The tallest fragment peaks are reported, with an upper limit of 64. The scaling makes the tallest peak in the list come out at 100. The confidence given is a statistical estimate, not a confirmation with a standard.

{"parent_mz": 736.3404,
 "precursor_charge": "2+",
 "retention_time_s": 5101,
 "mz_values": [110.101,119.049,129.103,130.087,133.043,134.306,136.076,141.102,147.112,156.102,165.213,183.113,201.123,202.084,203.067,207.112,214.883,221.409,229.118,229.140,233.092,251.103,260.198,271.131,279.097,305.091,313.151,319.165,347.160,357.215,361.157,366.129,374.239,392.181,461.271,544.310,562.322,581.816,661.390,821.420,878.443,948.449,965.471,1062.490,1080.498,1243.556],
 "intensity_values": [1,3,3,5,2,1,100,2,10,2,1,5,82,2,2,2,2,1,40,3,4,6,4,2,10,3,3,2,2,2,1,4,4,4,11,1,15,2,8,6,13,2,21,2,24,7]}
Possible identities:
1) DLYDSGC[Carbamidomethyl]VTSNIK - confident, 99%
Theoretical neutral mass: 1470.6661 Da
Error: +0.1 ppm
Cleavages seen: 11 of 12
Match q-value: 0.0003
Protein match: Large ribosomal subunit protein uL15/eL18 domain-containing protein (CHLRE_11g476800v5, A0A2K3D8F3)
Position in protein: 213-225
Observed mass: 1470.666 Da
Interpreted peaks:
m/z 129.103: y(1)-H2O
m/z 130.087: y(1)-NH3
m/z 133.043: immonium C(cam)
m/z 136.076: immonium Y
m/z 147.112: y(1)
m/z 201.123: a(2)
m/z 202.084: int. SN
m/z 203.067: int. DS
m/z 229.118: b(2)
m/z 251.103: int. YD-CO
m/z 260.198: y(2)
m/z 279.097: int. YD
m/z 305.091: int. SGC[Carbamidomethyl]
m/z 357.215: y(3)-NH3
m/z 361.157: int. C[Carbamidomethyl]VT
m/z 366.129: int. YDS
m/z 374.239: y(3)
m/z 392.181: b(3)
m/z 461.271: y(4)
m/z 544.310: y(5)-H2O
m/z 562.322: y(5)
m/z 661.390: y(6)
m/z 821.420: y(7)
m/z 878.443: y(8)
m/z 948.449: y(9)-NH3
m/z 965.471: y(9)
m/z 1062.490: y(10)-H2O
m/z 1080.498: y(10)
m/z 1243.556: y(11)

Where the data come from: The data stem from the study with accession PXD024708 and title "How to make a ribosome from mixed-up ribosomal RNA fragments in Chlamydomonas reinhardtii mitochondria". Sample: Chlamydomonas reinhardtii. The study characterises the mitochondrial ribosome of the green alga Chlamydomonas reinhardtii by biochemistry, cryo-EM, cryo-ET and amiRNA knockdowns. Mitoribosomes were isolated from purified mitochondria by sucrose density gradients, and gradient fractions were analysed by nanoLC-MS/MS to identify their protein composition. Only one run is deposited here. Proteolysis: trypsin. Spectra were acquired on Q Exactive.